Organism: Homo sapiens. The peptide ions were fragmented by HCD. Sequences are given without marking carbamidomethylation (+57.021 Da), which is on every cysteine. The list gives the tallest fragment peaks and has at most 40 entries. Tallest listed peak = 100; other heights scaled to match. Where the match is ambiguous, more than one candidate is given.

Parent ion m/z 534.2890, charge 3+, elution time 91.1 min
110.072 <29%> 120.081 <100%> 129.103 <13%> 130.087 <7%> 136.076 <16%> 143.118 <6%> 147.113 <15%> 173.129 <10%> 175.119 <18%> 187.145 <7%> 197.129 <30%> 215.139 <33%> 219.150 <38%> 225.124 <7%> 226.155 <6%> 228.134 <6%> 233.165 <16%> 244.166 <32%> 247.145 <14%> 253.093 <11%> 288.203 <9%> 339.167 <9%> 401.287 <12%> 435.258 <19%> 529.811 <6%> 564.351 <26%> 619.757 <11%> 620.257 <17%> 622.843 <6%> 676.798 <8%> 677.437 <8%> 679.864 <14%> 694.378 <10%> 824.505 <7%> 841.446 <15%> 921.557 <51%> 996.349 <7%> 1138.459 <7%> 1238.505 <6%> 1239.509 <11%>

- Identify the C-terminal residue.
  That is arginine (R).

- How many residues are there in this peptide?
  It has 13 residues.

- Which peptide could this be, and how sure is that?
  ELNADHPFIYIIR
Match confidence: confident, 99%

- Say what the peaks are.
  110.072 -> H immonium; 120.081 -> F immonium; 136.076 -> Y immonium; 175.119 -> y(1); 215.139 -> a(2); 225.124 -> b(2)-H2O; 228.134 -> int LN; 253.093 -> int DH; 288.203 -> y(2); 339.167 -> b(3)-H2O; 401.287 -> y(3); 529.811 -> y(8)^2; 564.351 -> y(4); 622.843 -> y(10)^2; 677.437 -> y(5); 679.864 -> y(11)^2; 824.505 -> y(6); 921.557 -> y(7)